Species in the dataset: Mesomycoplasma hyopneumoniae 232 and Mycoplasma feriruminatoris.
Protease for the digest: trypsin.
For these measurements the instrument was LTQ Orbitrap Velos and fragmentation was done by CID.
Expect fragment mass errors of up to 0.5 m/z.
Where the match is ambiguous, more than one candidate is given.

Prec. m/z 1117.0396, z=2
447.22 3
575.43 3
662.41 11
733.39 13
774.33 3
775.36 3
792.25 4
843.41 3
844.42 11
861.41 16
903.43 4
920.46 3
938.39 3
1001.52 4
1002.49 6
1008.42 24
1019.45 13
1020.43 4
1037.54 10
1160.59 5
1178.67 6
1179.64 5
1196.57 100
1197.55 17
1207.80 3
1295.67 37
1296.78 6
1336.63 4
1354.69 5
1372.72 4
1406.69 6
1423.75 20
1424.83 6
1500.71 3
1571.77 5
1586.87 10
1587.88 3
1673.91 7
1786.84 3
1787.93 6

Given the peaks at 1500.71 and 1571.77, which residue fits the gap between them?
Observed 71.06, residue mass 71.04, matched to alanine (A).

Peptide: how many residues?
It contains 21 residues.

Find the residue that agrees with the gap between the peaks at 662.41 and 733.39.
Between the peaks lies a gap of 70.98, matching alanine (A), for which the residue mass is 71.04.

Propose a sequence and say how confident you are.
  SLSASNSYQVSTFQASQTQAK | 0.99

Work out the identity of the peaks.
y4 (447.22), y5 (575.43), y6 (662.41), y7 (733.39), b8-H2O (792.25), y8-H2O (843.41), y8-NH3 (844.42), y8 (861.41), b9-H2O (920.46), b9 (938.39), y9 (1008.42), b10-H2O (1019.45), b10 (1037.54), y11-H2O (1178.67), y11 (1196.57), y11 isotope (1197.55), y12 (1295.67), y12 isotope (1296.78), b13-H2O (1354.69), b13 (1372.72), y13-NH3 (1406.69), y13 (1423.75), y13 isotope (1424.83), b14 (1500.71), b15 (1571.77), y14 (1586.87), y14 isotope (1587.88), y15 (1673.91), b17 (1786.84), y16 (1787.93)

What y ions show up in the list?
y4, y5, y6, y7, y8, y9, y11, y12, y13, y14, y15 and y16.

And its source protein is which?
DUF1410 domain-containing protein (mhp446, Q600K9, Mesomycoplasma hyopneumoniae), residues 935 to 955.

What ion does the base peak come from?
At m/z 1196.57 the ion is y11, which denotes the last 11 residues (STFQASQTQAK), charge 1+.

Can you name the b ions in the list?
b9, b10, b13, b14, b15 and b17.